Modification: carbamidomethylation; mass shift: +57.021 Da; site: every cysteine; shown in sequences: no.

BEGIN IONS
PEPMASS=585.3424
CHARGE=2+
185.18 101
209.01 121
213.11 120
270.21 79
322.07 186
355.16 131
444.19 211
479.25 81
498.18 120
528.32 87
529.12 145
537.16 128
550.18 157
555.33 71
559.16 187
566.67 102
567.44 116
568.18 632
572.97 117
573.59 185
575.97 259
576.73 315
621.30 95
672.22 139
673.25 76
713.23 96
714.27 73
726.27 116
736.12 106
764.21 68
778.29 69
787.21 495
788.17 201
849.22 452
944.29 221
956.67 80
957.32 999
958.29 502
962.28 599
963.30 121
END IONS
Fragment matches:
- 185.18: a2
- 213.11: b2
- 270.21: b3
- 355.16: a4
- 444.19: y4
- 479.25: y9^2
- 498.18: b5
- 559.16: y5
- 672.22: y6
- 673.25: y6 M+1
- 726.27: b7
- 787.21: y7
- 788.17: y7 M+1
- 957.32: y9
- 958.29: y9 M+1
Hits:
#1 LVGLDLDPVTK - 99%
Formula: C53H92N12O17; Calculated monoisotopic mass: 1168.6703 Da; Error: -0.1 ppm; Share of listed intensity explained: 44%; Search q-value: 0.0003; Protein match: Lipoxygenase (KP509_04G084600, A0A8T2V200); Residues: 39-49; Organism: Ceratopteris richardii; Measured neutral mass: 1168.670 Da; Residues whose order the peaks leave open: L1-V2, P8-K11

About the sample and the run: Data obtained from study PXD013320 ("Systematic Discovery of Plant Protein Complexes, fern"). Organism of origin: Ceratopteris richardii. Conditions of this sample: run type: fraction series; material: frond extract; extract: native extract, size exclusion chromatography. Proteins were subjected to digestion with trypsin. Instrument used: Orbitrap Fusion. Fragment masses are of low resolution, good to about 0.5 m/z.